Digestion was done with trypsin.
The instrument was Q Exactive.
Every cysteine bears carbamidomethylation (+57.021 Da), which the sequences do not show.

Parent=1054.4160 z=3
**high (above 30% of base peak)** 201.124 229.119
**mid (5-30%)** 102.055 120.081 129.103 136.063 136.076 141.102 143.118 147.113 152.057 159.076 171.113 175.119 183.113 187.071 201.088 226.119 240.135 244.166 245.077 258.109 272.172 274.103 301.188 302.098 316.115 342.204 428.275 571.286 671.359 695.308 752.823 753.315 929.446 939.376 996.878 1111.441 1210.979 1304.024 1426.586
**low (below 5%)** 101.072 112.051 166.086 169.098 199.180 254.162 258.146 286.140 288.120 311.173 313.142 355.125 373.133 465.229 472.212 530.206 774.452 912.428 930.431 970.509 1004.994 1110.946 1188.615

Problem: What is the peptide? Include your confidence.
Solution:
#1 DLIDGEAELDDEEDDES[Phospho]FDEEAGDRPR [99%]

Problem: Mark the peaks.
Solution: 201.124 is a2; 229.119 is b2; 175.119 is y1; 428.275 is y3; 272.172 is y2; 120.081 is imm F; 201.088 is internal-EA; 695.308 is y12-H3PO4^2; 302.098 is internal-DGE; 996.878 is y17-H3PO4^2; 929.446 is y8; 752.823 is y13-H3PO4^2; 187.071 is internal-GE; 939.376 is y16-H3PO4^2; 245.077 is internal-DE; 1111.441 is y19-H3PO4^2 isotope; 159.076 is internal-GE-CO; 1210.979 is y21-H3PO4^2; 342.204 is b3; 1426.586 is b13-H2O; 671.359 is y6; 258.109 is internal-GEA; 1304.024 is y23-H3PO4^2; 102.055 is imm E; 465.229 is y8^2; 1110.946 is y19-H3PO4^2; 286.140 is internal-IDG; 254.162 is y2-H2O; 912.428 is y8-NH3

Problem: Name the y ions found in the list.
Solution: y1, y2, y3, y6 and y8.

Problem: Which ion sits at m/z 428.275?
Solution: At m/z 428.275 the ion is y3, which denotes the last 3 residues (RPR), charge 1+.

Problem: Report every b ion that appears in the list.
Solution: b2 and b3.

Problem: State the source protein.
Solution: Transcription elongation factor spt-6 (spt-6, Q8NIV6), residues 7 to 33.